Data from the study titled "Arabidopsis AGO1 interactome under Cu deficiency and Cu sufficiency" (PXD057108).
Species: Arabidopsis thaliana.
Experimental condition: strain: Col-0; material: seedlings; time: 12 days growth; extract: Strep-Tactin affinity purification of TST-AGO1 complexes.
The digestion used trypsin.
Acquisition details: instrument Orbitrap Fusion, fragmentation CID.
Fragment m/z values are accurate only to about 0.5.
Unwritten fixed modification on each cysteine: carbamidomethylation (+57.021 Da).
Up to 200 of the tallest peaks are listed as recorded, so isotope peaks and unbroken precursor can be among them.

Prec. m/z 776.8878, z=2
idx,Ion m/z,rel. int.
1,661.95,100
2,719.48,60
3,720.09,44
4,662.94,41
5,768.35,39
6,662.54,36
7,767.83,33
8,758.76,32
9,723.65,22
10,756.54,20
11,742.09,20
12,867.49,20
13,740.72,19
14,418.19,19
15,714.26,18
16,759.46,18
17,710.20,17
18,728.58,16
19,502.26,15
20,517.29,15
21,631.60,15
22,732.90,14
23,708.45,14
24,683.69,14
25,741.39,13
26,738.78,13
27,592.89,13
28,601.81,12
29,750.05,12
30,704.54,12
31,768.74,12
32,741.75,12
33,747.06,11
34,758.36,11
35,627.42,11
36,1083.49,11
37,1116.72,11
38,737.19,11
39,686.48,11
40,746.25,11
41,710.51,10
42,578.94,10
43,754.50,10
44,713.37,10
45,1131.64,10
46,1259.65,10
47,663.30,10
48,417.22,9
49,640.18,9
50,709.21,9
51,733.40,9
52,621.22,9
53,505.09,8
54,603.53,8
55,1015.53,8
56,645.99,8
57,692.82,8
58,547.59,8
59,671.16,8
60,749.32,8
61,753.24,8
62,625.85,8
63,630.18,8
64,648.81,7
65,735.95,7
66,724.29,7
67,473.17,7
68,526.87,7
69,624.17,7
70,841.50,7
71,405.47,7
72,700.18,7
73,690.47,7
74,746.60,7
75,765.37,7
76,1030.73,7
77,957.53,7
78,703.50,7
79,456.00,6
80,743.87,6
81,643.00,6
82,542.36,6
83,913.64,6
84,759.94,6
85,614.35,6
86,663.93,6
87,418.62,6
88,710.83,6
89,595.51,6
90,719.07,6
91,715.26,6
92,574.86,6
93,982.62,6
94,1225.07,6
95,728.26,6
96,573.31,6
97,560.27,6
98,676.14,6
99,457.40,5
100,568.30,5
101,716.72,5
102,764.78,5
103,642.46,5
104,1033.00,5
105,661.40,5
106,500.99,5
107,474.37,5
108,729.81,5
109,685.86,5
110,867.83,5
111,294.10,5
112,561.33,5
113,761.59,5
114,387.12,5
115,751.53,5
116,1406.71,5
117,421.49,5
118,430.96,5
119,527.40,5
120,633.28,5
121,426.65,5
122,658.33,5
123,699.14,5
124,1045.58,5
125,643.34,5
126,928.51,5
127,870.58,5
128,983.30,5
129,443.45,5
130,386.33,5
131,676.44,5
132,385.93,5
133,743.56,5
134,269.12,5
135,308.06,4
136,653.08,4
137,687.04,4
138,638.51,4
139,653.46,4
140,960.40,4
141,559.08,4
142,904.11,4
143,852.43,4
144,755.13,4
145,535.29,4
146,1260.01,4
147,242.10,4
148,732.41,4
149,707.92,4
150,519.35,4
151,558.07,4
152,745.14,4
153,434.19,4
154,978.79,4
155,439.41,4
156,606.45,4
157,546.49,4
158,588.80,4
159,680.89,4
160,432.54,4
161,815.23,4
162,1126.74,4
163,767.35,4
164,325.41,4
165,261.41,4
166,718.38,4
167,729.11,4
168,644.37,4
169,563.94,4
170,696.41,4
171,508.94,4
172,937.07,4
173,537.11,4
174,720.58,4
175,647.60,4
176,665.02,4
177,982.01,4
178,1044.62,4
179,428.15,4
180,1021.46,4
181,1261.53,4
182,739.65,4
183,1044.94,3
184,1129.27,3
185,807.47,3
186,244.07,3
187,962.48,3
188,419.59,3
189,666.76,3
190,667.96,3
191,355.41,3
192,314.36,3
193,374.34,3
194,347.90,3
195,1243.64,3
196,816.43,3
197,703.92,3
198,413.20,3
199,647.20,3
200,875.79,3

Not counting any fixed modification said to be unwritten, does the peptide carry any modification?
No, nothing to report.

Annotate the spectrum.
| m/z | ion |
|---|---|
| 294.10 | y2 |
| 867.49 | y8 |
| 661.95 | y12^2+ |
| 719.48 | y13^2+ |
| 417.22 | b4 |
| 573.31 | b5 |
| 686.48 | b6 |
| 870.58 | b8 |
| 957.53 | b9 |
| 1044.62 | b10 |
| 1131.64 | b11 |
| 1259.65 | b12 |
| 1406.71 | b13 |
| 765.37 | b7-H2O |
| 852.43 | b8-H2O |
| 658.33 | a6 |
| 768.35 | parent-H2O^2+ |

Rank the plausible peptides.
DDSVRLPSSSSQFK
Reliability: 0.99

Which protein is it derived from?
Uncharacterized protein (AN1_LOCUS10104, A0A654EZE2), residues 563 to 576; it is shared, with other genes numbering 5.

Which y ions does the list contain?
y2, y8, y12 and y13.

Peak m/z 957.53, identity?
Assignment for m/z 957.53: b9, i.e. the first 9 residues (DDSVRLPSS), charge 1+.